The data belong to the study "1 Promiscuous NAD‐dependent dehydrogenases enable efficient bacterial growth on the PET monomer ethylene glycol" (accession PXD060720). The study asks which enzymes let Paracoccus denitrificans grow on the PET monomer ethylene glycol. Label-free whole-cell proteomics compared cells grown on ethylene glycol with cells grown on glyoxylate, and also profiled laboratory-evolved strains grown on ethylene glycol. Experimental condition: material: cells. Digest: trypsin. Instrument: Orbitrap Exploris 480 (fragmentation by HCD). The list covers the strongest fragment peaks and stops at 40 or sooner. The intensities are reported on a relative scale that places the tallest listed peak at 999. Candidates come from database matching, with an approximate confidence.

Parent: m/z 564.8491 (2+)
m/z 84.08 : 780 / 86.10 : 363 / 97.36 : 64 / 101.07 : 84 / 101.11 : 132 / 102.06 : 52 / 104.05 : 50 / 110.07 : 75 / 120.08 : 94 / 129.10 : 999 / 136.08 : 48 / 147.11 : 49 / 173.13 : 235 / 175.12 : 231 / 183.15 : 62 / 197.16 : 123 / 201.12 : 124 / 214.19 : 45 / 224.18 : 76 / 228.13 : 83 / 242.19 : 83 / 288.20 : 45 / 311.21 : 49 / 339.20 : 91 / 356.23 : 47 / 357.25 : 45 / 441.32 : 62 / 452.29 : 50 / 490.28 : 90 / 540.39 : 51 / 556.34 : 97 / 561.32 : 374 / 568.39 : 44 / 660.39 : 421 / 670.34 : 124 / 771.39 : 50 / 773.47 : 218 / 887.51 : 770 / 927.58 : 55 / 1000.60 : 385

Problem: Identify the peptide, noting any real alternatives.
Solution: KLNLVAAMIR, 99%

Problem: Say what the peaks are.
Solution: imm. K-NH3 at 84.08; imm. L/I at 86.10; a1 at 101.11; imm. M at 104.05; y1 at 175.12; a2 at 214.19; b2-H2O at 224.18; int(LN) at 228.13; b2 at 242.19; y2 at 288.20; b6-H2O(2+) at 311.21; b3-NH3 at 339.20; b3 at 356.23; b4-NH3 at 452.29; y4 at 490.28; a5 at 540.39; prec-NH3(2+) at 556.34; y5 at 561.32; b5 at 568.39; y6 at 660.39; y7 at 773.47; y8 at 887.51; y9 at 1000.60

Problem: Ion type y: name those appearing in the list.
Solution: y1, y2, y4, y5, y6, y7, y8 and y9.

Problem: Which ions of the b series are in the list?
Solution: b2, b3 and b5.